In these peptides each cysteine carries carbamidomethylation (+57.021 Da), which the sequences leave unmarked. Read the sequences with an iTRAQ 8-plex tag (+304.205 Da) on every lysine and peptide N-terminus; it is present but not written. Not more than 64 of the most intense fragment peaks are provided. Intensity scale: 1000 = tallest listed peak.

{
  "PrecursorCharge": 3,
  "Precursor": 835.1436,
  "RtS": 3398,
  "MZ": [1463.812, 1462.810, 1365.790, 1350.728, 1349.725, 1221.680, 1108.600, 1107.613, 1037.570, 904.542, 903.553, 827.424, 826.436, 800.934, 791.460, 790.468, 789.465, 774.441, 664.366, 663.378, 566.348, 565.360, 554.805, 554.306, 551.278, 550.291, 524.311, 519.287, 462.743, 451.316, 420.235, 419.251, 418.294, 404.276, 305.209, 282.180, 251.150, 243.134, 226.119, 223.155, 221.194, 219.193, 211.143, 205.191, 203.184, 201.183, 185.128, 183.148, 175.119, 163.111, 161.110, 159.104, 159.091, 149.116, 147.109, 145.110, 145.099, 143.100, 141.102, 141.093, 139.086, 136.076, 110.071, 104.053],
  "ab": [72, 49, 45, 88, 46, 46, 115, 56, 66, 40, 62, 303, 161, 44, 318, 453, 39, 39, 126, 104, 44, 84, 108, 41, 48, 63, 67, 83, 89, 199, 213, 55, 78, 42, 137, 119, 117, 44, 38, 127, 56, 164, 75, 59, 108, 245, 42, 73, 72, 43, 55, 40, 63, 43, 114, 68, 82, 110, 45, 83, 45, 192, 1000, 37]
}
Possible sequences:
#1 NMLYPLALELHIPQDK | 0.90
#2 NMLYPLALELHIPQNK as its M+1 isotope | 0.05
Another sequence also explains some of the peaks.
Elemental formula: C101[13C]14H187N27[15N]2O30S
Monoisotopic mass: 2502.4130 Da
Error: -1.6 ppm
Cleavages seen: 11 of 15
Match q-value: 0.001
Neutral mass: 2502.409 Da
Order not shown by the fragments: P5-A7, L8-E9, P13-Q14
Peak identities (first sequence):
Imm-M 104.05
Imm-H 110.07
Imm-Y 136.08
internal PLA 282.18
tag ion 305.21
b1 419.25
y1 451.32
b2 550.29
y2 566.35
b3 663.38
y4-NH3 774.44
y4 791.46
b4 826.44
y5 904.54
b7 1107.61
b9 1349.73
b10 1462.81
b10 iso1 1463.81

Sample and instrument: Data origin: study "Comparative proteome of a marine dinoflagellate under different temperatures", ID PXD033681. Origin (species): Prorocentrum donghaiense. Recorded for this sample: material: cells; medium: K medium in filtered seawater (30 psu); itraq mix: 19, 22, 25 and 28 °C, two biological replicates each. The sample was digested using trypsin. The instrument was Q Exactive, and the fragmentation method was HCD.